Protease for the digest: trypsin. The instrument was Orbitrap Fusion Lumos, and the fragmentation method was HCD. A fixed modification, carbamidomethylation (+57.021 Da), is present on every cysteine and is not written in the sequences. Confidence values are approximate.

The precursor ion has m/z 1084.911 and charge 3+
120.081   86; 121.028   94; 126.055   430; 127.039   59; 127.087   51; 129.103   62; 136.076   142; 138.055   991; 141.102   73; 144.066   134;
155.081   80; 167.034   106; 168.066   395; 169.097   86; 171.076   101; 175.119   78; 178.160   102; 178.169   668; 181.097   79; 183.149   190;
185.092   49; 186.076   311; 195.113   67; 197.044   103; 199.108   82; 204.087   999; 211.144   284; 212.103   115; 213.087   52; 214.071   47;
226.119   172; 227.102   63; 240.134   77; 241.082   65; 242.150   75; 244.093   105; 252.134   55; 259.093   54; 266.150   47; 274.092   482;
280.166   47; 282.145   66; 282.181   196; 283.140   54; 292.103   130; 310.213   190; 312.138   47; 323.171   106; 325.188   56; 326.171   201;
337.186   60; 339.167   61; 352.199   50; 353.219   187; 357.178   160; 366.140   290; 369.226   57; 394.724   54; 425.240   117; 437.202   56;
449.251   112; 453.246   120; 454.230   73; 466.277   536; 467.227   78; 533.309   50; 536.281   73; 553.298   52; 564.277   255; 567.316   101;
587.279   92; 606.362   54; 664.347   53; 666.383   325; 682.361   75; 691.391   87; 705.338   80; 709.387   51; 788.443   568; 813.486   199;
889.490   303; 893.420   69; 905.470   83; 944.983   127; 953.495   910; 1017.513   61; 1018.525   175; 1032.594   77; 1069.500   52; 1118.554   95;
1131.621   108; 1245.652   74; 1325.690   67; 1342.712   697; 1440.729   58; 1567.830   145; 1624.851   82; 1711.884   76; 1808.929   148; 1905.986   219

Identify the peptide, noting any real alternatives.
LQDPLVPIAAPTMPPSGPQPNLETPPQPPPR, probability 99%

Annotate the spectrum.
175.119 (y1), 240.134 (AAP internal), 242.150 (b2), 282.145 (PPS internal), 282.181 (PIA internal), 283.140 (GPQ internal), 310.213 (PLV internal), 323.171 (PQP internal), 325.188 (PNL internal), 326.171 (DPL internal), 339.167 (b3-H2O), 352.199 (y3-NH3), 353.219 (PIAA internal), 357.178 (b3), 369.226 (y3), 394.724 (y7²⁺), 425.240 (DPLV internal), 437.202 (b4-NH3), 449.251 (y4-NH3), 453.246 (QPNL internal), 454.230 (b4), 466.277 (y4), 467.227 (PSGPQ internal), 564.277 (PPSGPQ internal), 567.316 (b5), 666.383 (b6), 691.391 (y6), 788.443 (y7), 889.490 (y8), 944.983 (y18-NH3²⁺), 953.495 (y18²⁺), 1018.525 (y9), 1131.621 (y10), 1245.652 (y11), 1325.690 (y12-NH3), 1342.712 (y12), 1567.830 (y14), 1624.851 (y15), 1711.884 (y16), 1808.929 (y17), 1905.986 (y18)

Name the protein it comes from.
Synaptojanin-1 (Synj1, Q8CHC4, Mus musculus), residues 1257 to 1287.